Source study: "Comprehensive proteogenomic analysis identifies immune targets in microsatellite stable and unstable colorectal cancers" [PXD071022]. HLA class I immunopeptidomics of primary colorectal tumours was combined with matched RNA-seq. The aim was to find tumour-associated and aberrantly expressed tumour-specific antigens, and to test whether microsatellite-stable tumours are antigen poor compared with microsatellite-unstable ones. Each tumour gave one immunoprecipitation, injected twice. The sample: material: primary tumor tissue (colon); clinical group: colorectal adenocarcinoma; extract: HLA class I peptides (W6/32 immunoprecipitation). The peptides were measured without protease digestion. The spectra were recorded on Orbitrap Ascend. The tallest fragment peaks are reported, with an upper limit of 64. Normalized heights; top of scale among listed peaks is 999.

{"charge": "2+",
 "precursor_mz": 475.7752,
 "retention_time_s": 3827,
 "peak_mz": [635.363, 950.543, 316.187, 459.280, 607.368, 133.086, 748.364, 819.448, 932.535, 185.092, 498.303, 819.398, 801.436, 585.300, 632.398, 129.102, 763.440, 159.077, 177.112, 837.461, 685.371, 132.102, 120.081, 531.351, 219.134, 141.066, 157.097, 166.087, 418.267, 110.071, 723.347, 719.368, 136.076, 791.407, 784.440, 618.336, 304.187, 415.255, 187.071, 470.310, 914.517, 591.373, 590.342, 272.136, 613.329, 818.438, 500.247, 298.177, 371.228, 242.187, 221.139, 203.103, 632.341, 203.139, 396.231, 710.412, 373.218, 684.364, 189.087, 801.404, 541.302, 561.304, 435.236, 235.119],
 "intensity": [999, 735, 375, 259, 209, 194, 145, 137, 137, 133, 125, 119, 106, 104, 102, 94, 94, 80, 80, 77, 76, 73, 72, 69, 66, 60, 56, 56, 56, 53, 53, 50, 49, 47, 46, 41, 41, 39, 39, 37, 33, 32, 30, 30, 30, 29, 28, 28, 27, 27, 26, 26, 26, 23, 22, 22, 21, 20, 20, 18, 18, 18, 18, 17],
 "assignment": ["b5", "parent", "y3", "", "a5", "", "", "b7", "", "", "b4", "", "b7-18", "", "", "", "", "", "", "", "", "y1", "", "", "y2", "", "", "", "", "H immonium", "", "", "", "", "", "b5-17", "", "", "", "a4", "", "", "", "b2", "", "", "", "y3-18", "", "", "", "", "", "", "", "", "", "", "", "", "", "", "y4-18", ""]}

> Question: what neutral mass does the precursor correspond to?
949.536 Da, found by subtracting 1.00728 from the m/z and multiplying the difference by 2.

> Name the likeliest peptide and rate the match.
RDLLHPSL (0.99)